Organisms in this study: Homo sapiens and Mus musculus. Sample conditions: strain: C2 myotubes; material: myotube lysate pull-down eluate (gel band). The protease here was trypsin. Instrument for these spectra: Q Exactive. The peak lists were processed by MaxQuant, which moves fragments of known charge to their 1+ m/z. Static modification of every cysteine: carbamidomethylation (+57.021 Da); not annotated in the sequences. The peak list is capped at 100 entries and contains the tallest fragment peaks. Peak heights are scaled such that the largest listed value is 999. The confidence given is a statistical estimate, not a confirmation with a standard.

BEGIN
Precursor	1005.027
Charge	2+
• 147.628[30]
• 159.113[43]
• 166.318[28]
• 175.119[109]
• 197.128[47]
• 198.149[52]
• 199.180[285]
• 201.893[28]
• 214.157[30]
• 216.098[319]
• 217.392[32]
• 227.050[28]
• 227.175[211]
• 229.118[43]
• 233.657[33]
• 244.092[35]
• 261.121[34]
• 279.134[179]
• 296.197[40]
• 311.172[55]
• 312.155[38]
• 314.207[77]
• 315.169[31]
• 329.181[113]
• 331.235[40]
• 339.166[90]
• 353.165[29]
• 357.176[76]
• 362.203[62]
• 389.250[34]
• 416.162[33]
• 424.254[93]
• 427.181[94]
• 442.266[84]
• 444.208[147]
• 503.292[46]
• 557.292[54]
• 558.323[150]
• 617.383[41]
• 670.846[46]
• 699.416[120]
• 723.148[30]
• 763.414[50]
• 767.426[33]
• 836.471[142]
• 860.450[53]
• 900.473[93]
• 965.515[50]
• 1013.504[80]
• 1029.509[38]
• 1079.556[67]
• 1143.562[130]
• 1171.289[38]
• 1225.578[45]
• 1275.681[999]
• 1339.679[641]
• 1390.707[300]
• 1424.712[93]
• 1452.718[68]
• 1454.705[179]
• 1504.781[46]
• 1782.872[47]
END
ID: IISQLDPVNEHM(ox)LNTIR [high, 99%]
Mods: oxidation on M12
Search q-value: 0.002
From protein: ATP-dependent RNA helicase A (Dhx9, O70133)
Location: 1121-1137
Organism: Mus musculus
Precursor neutral mass: 2008.039 Da
Order taken from the database: M12-L13, T15-I16
Annotation: y1+ (175.119), y3+ (389.250), y4+ (503.292), y6+ (763.414), y7+ (900.473), y8+ (1029.509), y9+ (1143.562), y11+ (1339.679), y12+ (1454.705), y15+ (1782.872), b2+ (227.175), b3+ (314.207), b4+ (442.266), b7+ (767.426), y6-CH4SO+ (699.416), y7-CH4SO+ (836.471), y8-CH4SO+ (965.515), y9-CH4SO+ (1079.556), y11-CH4SO+ (1275.681), y12-CH4SO+ (1390.707), b3-H2O+ (296.197), b4-H2O+ (424.254), a2+ (199.180), int PVN (311.172), int DPV (312.155), int ISQ (329.181), int QLD (357.176), int SQLD (444.208)